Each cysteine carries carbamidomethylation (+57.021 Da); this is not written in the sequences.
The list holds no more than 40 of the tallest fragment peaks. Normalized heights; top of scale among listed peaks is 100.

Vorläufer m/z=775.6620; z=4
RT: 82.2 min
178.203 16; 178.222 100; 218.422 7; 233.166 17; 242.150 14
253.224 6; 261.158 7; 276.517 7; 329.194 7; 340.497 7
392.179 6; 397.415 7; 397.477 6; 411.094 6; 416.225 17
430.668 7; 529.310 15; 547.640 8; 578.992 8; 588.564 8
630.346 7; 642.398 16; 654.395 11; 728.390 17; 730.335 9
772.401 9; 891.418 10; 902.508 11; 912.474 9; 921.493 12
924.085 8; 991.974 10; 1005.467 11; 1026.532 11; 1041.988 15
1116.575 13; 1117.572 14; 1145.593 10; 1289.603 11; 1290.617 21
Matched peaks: 329.194 y3 +GPR | 416.225 y4 +S | 529.310 y5 +L | 642.398 y6 +L | 1116.575 y11 | 728.390 y13++ +PK[+114.0429] | 921.493 y17++ | 654.395 b6 | 902.508 b8 +TF | 1145.593 b10 +DQ | 912.474 y17-H2O++ | 1117.572 y11 13C
Best hit: AGGK[+114.0429]ILTFDQLALDSPK[+114.0429]GCGTVLLSGPR
Reliability: 35%
Runners-up: something else 65%
Observed mass: 3098.619 Da

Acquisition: Sample source (organism): Homo sapiens. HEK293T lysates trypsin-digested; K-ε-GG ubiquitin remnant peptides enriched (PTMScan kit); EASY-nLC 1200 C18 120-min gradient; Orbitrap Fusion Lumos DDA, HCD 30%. Experimental condition: strain: HEK293T; material: cells; genotype: mysterin RZ finger mutant (H4509A) overexpression; extract: K-ε-GG ubiquitin remnant peptide enrichment. Cleavage enzyme: trypsin. Fragmentation by HCD; spectra measured on Orbitrap Fusion Lumos.